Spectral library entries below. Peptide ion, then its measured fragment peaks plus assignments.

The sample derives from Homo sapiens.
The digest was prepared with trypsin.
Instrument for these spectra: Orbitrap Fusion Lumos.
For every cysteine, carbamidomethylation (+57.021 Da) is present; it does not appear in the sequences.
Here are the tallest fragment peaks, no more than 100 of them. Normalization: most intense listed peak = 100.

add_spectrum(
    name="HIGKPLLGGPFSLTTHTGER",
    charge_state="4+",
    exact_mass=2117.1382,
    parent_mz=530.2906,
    mz=[167.093, 173.127, 175.118, 178.193, 183.149, 186.123, 199.180, 201.122, 211.144, 212.104, 217.133, 223.155, 226.154, 227.175, 233.166, 239.113, 251.149, 267.163, 273.230, 275.179, 288.204, 291.141, 300.148, 309.707, 323.705, 325.193, 350.674, 361.183, 366.250, 368.268, 380.247, 394.761, 395.257, 401.195, 415.883, 416.211, 417.194, 421.226, 423.274, 436.262, 437.269, 440.289, 455.572, 462.231, 465.794, 481.344, 496.282, 496.616, 500.287, 501.256, 512.250, 519.529, 521.257, 521.536, 521.775, 525.788, 526.041, 526.292, 543.646, 549.351, 559.328, 574.786, 579.323, 589.299, 592.298, 593.838, 599.288, 602.848, 622.424, 623.317, 632.002, 646.409, 647.297, 651.825, 652.338, 659.383, 671.327, 678.391, 679.407, 680.336, 683.360, 699.339, 700.337, 700.899, 736.878, 777.453, 801.384, 812.425, 833.383, 841.951, 842.437, 883.442, 883.972, 911.491, 914.467, 983.500, 1001.501, 1037.437, 1580.729],
    intensity=[7, 9, 32, 37, 25, 17, 38, 6, 29, 8, 12, 83, 7, 16, 12, 23, 73, 7, 8, 11, 10, 15, 32, 51, 21, 9, 9, 29, 88, 8, 27, 11, 8, 16, 12, 19, 56, 11, 12, 16, 23, 10, 8, 69, 8, 9, 8, 12, 10, 19, 35, 11, 12, 14, 14, 19, 39, 25, 11, 25, 16, 15, 19, 28, 11, 21, 62, 37, 10, 48, 19, 20, 9, 25, 11, 14, 27, 16, 9, 100, 11, 21, 60, 9, 43, 16, 94, 14, 54, 35, 10, 18, 10, 23, 25, 13, 45, 14, 10],
    ann=["", "int SL-28", "y1", "", "int PL-28", "int GK", "int LL-28", "int SL", "int PL", "int GGP", "", "a2", "int KP", "int LL", "", "int TH", "b2", "b5^2", "", "", "", "y5-18^2", "y5^2", "", "b6^2", "", "y6^2", "y3", "", "", "b7^2", "", "", "y7^2", "y11^3", "", "", "", "", "b4", "b9^2", "", "", "y4", "", "", "", "", "", "y9^2", "", "", "", "", "", "parent-18^4", "parent-17^4", "parent-17^4 iso1", "", "", "b11^2", "y10^2", "", "", "", "b12-18^2", "y5", "b12^2", "", "y11^2", "", "b6", "", "y12^2", "", "b13^2", "y13-18^2", "", "", "y13^2", "", "", "y6", "b14-18^2", "y14^2", "", "y7", "", "", "y16^2", "", "", "", "", "y8", "y9-18", "y9", "", ""]
)
Assignment confidence: 0.99

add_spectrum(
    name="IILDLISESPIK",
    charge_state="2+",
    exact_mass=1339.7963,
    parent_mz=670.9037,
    mz=[120.080, 144.929, 156.076, 160.722, 170.808, 183.908, 199.180, 227.175, 291.814, 298.117, 342.203, 357.251, 373.129, 375.165, 433.439, 444.286, 455.286, 498.927, 557.194, 595.226, 616.760, 626.346, 660.358, 712.734, 773.434, 883.637, 886.512, 1001.550, 1096.593, 1114.635],
    intensity=[19, 10, 12, 9, 10, 10, 99, 61, 13, 14, 26, 22, 35, 11, 11, 21, 20, 12, 13, 12, 14, 12, 45, 14, 36, 11, 20, 54, 16, 100],
    ann=["", "", "", "", "", "", "a2", "b2", "", "", "int ILD", "y3", "", "", "", "y4", "b4", "", "", "", "", "", "y6", "", "y7", "", "y8", "y9", "", "y10"]
)
Assignment confidence: 0.99

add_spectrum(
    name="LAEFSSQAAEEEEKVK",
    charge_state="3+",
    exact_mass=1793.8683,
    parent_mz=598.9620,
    mz=[147.113, 157.133, 166.241, 169.133, 173.091, 175.119, 178.192, 182.063, 185.128, 185.164, 191.670, 201.086, 216.097, 231.112, 235.109, 242.184, 246.181, 249.123, 255.144, 259.108, 277.118, 284.160, 287.134, 303.131, 304.130, 313.508, 314.171, 346.138, 348.156, 374.167, 374.277, 415.161, 429.247, 436.720, 445.203, 451.194, 484.755, 493.268, 503.320, 505.286, 514.277, 517.275, 549.812, 561.231, 572.283, 581.292, 624.313, 632.264, 632.363, 658.823, 667.826, 721.323, 728.393, 730.385, 741.358, 761.403, 763.367, 788.365, 792.343, 796.879, 797.376, 805.880, 816.379, 831.432, 841.399, 857.437, 872.431, 886.418, 887.416, 890.444, 961.483, 985.529, 1027.557, 1032.518, 1034.544, 1062.288, 1143.565, 1144.550, 1160.570, 1161.590, 1247.612, 1334.642, 1481.742, 1568.938],
    intensity=[22, 100, 4, 10, 15, 8, 18, 5, 81, 11, 4, 23, 15, 12, 8, 5, 17, 31, 5, 11, 10, 5, 7, 9, 7, 5, 16, 12, 7, 6, 14, 10, 29, 6, 5, 5, 7, 23, 14, 6, 18, 6, 9, 10, 13, 6, 24, 10, 12, 6, 39, 9, 13, 7, 37, 30, 7, 6, 6, 18, 22, 50, 7, 24, 39, 26, 12, 6, 7, 50, 75, 20, 6, 98, 8, 6, 14, 8, 13, 10, 25, 30, 9, 7],
    ann=["y1", "a2", "", "", "int AE-28", "", "", "", "b2", "", "", "int AE", "int SQ", "", "int FS", "", "y2", "int EF-28", "", "int EF-18", "int EF", "", "int SQA", "int SSQ", "", "", "b3", "", "int AEF", "int SSQA", "y3", "", "", "y7-18^2", "", "", "", "", "y4", "", "", "", "", "", "y10-17^2", "", "y11^2", "", "y5", "y12-18^2", "y12^2", "", "", "", "y13^2", "y6", "b7", "", "", "y14-18^2", "y14-18^2 iso1", "y14^2", "", "", "y15^2", "", "y7-18", "", "b9-18", "y7", "y8", "", "", "y9", "", "", "", "", "y10", "", "y11", "y12", "", ""]
)
Assignment confidence: 0.99